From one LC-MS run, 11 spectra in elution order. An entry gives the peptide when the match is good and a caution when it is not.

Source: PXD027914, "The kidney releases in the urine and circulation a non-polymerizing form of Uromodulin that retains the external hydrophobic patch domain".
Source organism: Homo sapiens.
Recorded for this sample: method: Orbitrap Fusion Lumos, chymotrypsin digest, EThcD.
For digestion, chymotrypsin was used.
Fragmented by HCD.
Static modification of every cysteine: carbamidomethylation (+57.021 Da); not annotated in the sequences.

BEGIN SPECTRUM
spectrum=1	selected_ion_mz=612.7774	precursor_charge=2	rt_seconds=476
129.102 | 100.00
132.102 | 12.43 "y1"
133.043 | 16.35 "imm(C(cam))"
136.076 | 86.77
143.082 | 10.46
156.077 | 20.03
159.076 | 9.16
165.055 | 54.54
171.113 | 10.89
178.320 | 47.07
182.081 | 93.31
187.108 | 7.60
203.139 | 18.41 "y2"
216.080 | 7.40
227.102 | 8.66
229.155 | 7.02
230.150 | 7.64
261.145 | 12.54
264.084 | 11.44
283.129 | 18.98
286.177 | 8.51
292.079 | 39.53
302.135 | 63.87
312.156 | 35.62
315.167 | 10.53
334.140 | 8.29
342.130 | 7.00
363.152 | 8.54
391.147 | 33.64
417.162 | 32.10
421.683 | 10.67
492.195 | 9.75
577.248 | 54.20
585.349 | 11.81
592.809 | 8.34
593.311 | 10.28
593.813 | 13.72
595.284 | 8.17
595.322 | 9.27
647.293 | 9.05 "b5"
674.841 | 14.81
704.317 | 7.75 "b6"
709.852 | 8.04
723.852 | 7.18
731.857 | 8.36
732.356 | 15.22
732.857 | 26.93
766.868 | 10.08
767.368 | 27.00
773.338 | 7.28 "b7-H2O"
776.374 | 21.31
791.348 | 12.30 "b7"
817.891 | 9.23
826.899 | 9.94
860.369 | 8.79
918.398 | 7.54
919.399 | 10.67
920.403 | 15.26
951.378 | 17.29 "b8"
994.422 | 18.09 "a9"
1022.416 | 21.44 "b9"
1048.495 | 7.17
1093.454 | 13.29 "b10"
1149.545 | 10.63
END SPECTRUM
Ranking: {"TRTCQGSCAAL": "highly likely, 90%"}
Formula: C46H81N17O18S2 | Matched intensity: 12% | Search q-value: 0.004 | Order not fixed by the main ion series: T1-Q5

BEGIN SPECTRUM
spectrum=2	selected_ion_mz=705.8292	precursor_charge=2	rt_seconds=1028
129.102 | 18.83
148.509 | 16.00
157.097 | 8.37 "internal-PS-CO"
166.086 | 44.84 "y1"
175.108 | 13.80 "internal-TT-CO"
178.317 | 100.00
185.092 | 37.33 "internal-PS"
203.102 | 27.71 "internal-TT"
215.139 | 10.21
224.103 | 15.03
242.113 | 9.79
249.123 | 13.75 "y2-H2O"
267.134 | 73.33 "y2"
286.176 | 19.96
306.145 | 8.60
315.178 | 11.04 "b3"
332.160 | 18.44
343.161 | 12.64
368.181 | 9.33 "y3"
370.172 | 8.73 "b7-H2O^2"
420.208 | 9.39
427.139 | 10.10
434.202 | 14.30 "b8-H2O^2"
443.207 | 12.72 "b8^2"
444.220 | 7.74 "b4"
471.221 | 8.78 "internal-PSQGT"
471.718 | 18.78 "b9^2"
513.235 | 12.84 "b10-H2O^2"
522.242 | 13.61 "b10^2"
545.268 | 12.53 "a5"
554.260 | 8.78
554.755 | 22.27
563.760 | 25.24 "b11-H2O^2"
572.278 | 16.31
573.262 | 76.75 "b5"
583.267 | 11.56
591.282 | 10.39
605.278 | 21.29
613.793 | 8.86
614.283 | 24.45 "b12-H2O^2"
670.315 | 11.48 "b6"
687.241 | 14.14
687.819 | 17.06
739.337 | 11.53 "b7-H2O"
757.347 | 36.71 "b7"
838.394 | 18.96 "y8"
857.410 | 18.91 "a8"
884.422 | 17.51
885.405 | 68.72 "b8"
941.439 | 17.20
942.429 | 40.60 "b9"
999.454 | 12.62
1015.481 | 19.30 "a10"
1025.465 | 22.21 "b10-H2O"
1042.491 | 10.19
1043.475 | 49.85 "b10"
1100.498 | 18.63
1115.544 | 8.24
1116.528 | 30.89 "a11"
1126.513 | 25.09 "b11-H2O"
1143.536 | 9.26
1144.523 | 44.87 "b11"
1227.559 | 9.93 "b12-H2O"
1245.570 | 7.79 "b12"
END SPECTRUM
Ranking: {"ASRQ[Deamidated]EPSQGTTTF": "almost certain, 98%"}
Formula: C58H91N17O24 | Matched intensity: 65% | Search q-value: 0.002 | Order not fixed by the main ion series: A1-R3

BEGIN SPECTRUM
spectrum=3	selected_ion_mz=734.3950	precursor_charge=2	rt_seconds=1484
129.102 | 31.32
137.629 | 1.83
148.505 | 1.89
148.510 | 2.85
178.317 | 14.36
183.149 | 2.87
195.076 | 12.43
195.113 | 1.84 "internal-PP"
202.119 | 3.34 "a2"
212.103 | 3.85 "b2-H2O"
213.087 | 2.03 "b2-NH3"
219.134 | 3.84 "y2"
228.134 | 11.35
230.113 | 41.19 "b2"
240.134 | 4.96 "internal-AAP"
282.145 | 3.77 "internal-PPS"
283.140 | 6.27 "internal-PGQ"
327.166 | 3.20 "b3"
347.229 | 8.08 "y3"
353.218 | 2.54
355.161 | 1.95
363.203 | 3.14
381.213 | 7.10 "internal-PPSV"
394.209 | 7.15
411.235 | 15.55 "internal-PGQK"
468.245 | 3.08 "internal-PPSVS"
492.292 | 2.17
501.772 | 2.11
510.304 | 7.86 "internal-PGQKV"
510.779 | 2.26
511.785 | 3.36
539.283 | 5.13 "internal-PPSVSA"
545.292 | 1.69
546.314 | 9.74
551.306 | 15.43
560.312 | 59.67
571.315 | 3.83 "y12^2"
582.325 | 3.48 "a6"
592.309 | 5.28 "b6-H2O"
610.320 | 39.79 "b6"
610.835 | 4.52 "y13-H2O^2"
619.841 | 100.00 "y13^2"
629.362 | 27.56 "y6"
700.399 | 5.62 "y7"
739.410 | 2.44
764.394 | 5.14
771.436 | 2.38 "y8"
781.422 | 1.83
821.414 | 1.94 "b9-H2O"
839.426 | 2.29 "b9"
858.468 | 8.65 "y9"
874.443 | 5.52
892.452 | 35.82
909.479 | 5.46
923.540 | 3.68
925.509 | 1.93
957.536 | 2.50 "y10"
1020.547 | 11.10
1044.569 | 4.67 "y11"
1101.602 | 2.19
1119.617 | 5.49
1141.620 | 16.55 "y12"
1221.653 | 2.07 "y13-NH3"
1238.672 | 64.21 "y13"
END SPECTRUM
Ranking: {"TQPPSVSAAPGQKVT": "almost certain, 99%"}
Formula: C63H106N18O22 | Matched intensity: 61% | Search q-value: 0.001 | Order not fixed by the main ion series: T1-Q2, P10-Q12, V14-T15

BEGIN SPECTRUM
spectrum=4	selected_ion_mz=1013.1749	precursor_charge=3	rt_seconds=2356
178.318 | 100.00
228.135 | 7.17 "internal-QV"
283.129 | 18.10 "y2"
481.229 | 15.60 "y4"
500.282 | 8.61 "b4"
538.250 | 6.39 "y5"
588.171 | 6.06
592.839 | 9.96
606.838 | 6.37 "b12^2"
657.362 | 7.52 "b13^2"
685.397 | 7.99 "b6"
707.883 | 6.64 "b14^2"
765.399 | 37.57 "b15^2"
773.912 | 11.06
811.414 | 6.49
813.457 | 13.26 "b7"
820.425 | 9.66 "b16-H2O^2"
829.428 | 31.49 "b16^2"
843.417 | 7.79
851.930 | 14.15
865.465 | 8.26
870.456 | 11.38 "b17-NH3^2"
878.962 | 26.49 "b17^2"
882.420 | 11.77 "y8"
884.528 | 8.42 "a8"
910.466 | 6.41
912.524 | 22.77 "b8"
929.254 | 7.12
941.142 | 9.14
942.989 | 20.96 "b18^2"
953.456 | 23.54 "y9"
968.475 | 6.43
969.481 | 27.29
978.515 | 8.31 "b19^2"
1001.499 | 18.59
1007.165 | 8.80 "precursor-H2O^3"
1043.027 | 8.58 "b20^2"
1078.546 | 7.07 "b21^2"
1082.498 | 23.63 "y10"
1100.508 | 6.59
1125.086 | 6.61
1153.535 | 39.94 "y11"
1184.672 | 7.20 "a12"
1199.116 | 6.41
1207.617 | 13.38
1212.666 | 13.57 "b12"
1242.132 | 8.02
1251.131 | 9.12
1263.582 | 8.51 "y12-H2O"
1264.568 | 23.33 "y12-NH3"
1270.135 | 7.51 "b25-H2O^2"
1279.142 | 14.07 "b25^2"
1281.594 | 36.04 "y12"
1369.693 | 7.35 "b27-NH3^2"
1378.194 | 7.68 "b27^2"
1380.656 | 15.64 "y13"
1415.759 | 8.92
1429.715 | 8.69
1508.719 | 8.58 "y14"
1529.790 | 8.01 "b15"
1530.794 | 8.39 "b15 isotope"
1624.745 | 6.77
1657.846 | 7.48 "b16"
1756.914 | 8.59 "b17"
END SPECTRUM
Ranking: {"SLR[Methyl]EGKQVGSGVTTDQVQAEAKESGPTTY": "more likely than not, 75%", "SLRE[Methyl]GKQVGSGVTTDQVQAEAKESGPTTY": "less likely, 10%"}

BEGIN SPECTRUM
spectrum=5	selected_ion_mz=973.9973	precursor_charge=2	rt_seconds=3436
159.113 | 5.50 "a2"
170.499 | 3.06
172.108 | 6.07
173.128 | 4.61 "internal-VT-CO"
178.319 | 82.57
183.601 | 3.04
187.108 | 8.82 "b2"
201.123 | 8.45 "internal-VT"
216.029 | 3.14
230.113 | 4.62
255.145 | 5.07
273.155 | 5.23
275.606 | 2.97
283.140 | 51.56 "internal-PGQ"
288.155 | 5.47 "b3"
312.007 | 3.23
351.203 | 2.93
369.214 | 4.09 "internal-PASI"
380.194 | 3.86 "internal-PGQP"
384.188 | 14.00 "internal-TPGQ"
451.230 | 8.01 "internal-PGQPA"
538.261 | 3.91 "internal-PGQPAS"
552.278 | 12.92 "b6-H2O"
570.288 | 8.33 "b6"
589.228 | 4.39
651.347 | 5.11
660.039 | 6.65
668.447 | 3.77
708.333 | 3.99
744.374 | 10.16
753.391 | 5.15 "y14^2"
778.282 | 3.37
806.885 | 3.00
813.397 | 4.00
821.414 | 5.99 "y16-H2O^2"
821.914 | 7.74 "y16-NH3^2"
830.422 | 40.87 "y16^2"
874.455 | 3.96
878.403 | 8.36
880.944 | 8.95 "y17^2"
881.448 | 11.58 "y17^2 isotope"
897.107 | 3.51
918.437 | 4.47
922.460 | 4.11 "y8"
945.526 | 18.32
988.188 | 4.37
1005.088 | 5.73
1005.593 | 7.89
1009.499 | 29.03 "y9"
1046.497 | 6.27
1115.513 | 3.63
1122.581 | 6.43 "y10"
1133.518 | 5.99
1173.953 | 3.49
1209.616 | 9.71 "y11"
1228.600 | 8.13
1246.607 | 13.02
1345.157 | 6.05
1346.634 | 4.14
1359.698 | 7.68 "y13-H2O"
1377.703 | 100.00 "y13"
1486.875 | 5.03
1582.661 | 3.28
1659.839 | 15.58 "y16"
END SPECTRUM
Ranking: {"SVTPGQPASISCKSSQSLL": "almost certain, 99%"}
Formula: C81H139N23O30S | Matched intensity: 58% | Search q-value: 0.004 | Order not fixed by the main ion series: S1-V2, P4-G5, P7-A8, C12-L19

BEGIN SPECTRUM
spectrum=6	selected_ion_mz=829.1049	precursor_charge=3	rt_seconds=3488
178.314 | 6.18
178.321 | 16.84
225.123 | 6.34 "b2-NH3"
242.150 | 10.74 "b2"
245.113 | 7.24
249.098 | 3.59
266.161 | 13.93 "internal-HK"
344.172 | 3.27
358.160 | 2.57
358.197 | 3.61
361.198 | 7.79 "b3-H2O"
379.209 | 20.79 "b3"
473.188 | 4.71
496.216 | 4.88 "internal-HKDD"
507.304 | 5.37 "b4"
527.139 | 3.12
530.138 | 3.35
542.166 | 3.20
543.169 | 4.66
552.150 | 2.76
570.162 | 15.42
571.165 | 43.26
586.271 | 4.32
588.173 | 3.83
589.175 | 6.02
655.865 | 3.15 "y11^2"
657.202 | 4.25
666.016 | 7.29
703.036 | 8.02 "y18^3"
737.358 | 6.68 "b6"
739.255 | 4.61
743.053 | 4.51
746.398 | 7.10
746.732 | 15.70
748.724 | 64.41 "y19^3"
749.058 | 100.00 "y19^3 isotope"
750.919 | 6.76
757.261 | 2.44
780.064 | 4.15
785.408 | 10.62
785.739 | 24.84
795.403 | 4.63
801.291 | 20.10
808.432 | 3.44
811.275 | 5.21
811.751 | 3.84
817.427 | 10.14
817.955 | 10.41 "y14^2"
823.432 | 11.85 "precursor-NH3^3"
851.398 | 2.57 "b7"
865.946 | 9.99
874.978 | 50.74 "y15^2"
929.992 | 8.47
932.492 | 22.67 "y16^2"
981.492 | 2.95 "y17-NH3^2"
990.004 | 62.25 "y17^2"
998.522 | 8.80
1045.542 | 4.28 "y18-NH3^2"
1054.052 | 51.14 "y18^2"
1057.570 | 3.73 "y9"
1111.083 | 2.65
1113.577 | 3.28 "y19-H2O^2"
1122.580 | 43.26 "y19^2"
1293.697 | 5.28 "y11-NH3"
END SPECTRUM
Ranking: {"LQHKDDNPNLPRLVRPEVDVM": "highly likely, 90%"}
Formula: C107H177N33O33S | Matched intensity: 63% | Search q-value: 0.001 | Order not fixed by the main ion series: L1-Q2, P8-L10, P11-R12, L13-M21

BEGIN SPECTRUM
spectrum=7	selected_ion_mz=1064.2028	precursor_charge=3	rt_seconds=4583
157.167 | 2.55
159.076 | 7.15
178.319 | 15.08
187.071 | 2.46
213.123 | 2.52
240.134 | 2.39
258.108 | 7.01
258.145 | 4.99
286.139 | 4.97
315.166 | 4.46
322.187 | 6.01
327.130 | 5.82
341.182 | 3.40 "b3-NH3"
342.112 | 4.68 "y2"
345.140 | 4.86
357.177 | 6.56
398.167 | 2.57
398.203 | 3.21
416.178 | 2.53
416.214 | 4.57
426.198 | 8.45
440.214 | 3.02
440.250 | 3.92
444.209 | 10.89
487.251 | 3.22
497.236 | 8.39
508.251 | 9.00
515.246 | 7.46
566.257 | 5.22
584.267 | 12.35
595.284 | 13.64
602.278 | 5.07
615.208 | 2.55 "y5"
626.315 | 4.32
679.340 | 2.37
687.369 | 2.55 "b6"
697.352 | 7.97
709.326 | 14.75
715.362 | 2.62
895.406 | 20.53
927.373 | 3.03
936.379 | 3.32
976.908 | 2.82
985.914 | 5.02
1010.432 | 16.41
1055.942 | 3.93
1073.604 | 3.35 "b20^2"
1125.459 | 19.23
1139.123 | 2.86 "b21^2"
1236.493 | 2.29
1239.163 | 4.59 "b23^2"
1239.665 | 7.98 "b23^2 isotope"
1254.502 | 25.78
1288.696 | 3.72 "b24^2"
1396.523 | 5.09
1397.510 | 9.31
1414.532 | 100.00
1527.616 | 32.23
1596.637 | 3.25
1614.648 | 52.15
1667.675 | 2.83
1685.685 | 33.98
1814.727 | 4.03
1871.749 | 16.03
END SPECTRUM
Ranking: {"TQKTIDRLAGKPTHVN[Deamidated]VSVVMAEVDGTCY": "about even, 45%"}

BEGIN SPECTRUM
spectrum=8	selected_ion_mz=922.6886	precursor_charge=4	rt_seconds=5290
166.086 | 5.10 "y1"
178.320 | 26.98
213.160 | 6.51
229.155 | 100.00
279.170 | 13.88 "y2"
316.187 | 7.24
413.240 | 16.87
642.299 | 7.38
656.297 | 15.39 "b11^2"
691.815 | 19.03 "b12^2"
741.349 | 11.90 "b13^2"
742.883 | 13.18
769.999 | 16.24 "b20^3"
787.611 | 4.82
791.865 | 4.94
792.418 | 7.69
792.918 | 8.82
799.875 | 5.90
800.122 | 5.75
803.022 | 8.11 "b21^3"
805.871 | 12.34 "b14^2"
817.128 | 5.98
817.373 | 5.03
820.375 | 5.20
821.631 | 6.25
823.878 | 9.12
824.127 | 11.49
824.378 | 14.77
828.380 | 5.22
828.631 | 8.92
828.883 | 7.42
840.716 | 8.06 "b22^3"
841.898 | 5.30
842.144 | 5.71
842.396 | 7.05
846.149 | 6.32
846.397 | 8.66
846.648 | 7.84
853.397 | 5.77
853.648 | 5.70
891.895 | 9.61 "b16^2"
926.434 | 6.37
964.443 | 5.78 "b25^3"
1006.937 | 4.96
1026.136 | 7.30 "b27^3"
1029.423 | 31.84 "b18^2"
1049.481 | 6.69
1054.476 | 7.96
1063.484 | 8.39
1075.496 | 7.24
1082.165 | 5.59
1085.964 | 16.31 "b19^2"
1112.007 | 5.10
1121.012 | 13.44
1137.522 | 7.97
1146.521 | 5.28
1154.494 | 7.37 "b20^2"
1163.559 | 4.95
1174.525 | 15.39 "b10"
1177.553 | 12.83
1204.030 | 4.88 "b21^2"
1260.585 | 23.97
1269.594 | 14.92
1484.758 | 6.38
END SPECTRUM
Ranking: {"AN[Deamidated]CSVRQQTQHAVEGDCDIHVLKQDGQFSVLF": "about even, 60%", "ANCSVRQ[Deamidated]QTQHAVEGDCDIHVLKQDGQFSVLF": "less likely, 20%", "ANCSVRQQTQ[Deamidated]HAVEGDCDIHVLKQDGQFSVLF": "less likely, 10%", "ANCSVRQQ[Deamidated]TQHAVEGDCDIHVLKQDGQFSVLF": "less likely, 5%"}

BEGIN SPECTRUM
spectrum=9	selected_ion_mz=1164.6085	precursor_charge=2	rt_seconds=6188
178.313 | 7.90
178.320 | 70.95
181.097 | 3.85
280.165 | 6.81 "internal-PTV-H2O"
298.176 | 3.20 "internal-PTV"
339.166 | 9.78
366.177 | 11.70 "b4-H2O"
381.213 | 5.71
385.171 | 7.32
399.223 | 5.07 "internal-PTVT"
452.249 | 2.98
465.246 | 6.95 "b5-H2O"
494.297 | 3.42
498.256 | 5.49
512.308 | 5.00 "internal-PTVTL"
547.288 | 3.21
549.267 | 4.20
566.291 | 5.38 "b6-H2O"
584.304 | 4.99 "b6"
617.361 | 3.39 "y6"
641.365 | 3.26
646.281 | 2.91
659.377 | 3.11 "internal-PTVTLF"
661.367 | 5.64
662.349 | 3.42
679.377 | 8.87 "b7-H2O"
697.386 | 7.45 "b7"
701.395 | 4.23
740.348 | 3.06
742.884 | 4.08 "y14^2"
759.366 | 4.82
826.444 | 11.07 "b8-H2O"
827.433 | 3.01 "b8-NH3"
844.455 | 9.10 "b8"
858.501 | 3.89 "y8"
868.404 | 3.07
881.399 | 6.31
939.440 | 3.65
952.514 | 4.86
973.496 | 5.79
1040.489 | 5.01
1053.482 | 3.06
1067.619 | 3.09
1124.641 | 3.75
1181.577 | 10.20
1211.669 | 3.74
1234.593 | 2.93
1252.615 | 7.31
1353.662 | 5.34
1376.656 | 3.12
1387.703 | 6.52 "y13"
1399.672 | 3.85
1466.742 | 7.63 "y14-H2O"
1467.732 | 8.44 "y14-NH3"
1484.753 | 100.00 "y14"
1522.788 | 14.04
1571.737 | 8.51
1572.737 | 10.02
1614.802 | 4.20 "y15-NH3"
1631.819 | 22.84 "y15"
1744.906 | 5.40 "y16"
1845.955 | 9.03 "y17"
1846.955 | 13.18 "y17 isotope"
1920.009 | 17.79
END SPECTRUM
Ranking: {"ANPTVTLFPPSSEELQANKATL": "highly likely, 90%"}
Formula: C103H166N26O35 | Matched intensity: 50% | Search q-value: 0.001 | Order not fixed by the main ion series: A1-V5, P10-E14, L15-Q16, A17-L22

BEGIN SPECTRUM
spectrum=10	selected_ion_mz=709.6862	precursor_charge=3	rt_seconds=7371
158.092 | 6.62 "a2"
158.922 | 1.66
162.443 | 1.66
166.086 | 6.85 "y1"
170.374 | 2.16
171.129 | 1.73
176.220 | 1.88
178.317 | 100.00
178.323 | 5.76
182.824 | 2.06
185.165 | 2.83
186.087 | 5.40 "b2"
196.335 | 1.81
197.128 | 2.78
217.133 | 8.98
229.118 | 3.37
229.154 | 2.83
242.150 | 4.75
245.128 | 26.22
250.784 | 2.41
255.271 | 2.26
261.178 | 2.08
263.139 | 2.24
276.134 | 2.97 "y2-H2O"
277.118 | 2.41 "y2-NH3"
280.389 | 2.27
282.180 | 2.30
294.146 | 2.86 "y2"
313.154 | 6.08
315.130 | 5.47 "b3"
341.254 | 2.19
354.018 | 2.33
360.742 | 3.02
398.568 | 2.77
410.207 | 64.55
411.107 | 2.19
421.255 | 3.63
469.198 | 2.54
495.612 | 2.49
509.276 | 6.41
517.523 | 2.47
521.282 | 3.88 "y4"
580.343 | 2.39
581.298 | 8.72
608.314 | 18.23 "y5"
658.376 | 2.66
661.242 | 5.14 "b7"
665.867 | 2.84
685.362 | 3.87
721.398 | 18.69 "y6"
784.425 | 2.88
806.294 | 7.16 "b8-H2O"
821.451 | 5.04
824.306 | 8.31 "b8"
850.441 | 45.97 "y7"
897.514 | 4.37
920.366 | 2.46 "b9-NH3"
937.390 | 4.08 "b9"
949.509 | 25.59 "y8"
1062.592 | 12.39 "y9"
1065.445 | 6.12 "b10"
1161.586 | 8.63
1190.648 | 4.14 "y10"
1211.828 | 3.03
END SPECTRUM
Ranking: {"NAESN[Deamidated]GSYLQLVEISRAQF": "highly likely, 95%"}
Formula: C92H143N25O33 | Matched intensity: 37% | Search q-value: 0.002 | Order not fixed by the main ion series: N1-A2, S4-S7, R16-A17

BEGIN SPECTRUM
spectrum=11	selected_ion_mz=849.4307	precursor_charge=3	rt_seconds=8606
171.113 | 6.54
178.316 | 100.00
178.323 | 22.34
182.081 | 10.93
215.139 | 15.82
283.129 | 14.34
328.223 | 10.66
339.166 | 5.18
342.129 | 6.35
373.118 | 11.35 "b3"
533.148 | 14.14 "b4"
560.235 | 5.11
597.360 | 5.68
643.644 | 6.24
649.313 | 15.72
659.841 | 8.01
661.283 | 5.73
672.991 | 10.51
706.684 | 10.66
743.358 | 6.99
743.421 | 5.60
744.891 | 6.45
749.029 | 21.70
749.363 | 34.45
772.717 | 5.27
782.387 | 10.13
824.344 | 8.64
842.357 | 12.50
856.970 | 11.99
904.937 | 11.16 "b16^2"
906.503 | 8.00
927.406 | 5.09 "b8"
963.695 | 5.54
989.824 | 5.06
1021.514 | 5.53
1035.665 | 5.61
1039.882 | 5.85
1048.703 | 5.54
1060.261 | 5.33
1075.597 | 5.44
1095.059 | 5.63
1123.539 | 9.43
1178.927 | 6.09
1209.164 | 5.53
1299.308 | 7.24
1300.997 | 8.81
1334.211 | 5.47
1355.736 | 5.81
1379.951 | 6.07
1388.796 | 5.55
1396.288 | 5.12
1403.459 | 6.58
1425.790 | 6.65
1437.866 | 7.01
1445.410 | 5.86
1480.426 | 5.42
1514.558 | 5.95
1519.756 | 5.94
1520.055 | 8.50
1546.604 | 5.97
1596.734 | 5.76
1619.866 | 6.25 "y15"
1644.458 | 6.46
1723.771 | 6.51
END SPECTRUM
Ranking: {"CPDCPLLAPLN[Deamidated]DSRVVHAVEVAL": "about even, 50%"}